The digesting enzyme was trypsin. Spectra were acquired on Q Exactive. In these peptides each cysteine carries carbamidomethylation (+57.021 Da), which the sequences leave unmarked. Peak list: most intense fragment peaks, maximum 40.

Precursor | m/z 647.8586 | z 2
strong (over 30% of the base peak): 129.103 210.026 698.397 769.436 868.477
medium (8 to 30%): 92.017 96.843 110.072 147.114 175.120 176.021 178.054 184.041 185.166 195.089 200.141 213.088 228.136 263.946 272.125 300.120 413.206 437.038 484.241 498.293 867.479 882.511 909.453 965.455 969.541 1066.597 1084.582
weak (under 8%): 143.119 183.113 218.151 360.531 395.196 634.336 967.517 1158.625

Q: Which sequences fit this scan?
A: LPDSIAPGLNAAR (prob. 99%)

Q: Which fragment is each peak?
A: y7 = 698.397, y8 = 769.436, b4 = 413.206, y11 = 1084.582, y10 = 969.541, int PDSIA = 484.241, int PDS = 300.120, y1 = 175.120, y9 = 882.511, b4-18 = 395.196